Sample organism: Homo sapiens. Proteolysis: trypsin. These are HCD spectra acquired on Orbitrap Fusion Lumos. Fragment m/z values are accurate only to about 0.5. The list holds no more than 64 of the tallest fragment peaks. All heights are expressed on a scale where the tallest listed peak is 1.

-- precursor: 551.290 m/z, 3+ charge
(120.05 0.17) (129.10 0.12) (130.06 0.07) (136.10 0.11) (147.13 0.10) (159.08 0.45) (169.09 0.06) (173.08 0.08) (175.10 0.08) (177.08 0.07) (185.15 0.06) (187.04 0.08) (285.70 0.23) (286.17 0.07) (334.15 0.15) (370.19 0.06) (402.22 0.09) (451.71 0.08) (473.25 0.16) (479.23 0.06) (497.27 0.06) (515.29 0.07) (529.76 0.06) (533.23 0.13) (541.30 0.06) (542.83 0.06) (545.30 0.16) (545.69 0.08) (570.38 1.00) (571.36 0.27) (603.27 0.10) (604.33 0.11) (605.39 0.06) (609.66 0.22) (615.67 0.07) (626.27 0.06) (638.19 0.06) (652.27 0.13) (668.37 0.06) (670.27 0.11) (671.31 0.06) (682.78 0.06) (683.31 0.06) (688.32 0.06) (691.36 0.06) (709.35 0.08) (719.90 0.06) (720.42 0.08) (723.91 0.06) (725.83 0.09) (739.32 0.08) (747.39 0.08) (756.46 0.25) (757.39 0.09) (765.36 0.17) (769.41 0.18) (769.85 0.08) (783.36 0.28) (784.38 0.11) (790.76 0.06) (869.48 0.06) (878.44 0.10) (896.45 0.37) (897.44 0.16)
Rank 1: SHSEGATLLWPAVGAR
Est. probability: 99%
Modifications: none | Formula: C73H114N22O22 | Theoretical neutral mass: 1650.8478 Da | Share of listed intensity explained: 51% | Observed mass: 1650.848 Da
Peak annotations:
(120.05 0.17)(?) (129.10 0.12)(?) (130.06 0.07)(?) (136.10 0.11)(?) (147.13 0.10)(?) (159.08 0.45)(imm. W) (169.09 0.06)(?) (173.08 0.08)(?) (175.10 0.08)(y1) (177.08 0.07)(?) (185.15 0.06)(?) (187.04 0.08)(?) (285.70 0.23)(?) (286.17 0.07)(?) (334.15 0.15)(?) (370.19 0.06)(?) (402.22 0.09)(y4) (451.71 0.08)(?) (473.25 0.16)(y5) (479.23 0.06)(?) (497.27 0.06)(?) (515.29 0.07)(?) (529.76 0.06)(?) (533.23 0.13)(?) (541.30 0.06)(?) (542.83 0.06)(?) (545.30 0.16)(p-H2O(3+)) (545.69 0.08)(?) (570.38 1.00)(y6) (571.36 0.27)(y6+i) (603.27 0.10)(?) (604.33 0.11)(?) (605.39 0.06)(?) (609.66 0.22)(?) (615.67 0.07)(?) (626.27 0.06)(?) (638.19 0.06)(?) (652.27 0.13)(b7-H2O) (668.37 0.06)(?) (670.27 0.11)(b7) (671.31 0.06)(b7+i) (682.78 0.06)(?) (683.31 0.06)(?) (688.32 0.06)(?) (691.36 0.06)(?) (709.35 0.08)(?) (719.90 0.06)(?) (720.42 0.08)(?) (723.91 0.06)(?) (725.83 0.09)(?) (739.32 0.08)(?) (747.39 0.08)(?) (756.46 0.25)(y7) (757.39 0.09)(y7+i) (765.36 0.17)(b8-H2O) (769.41 0.18)(?) (769.85 0.08)(?) (783.36 0.28)(b8) (784.38 0.11)(b8+i) (790.76 0.06)(?) (869.48 0.06)(y8) (878.44 0.10)(b9-H2O) (896.45 0.37)(b9) (897.44 0.16)(b9+i)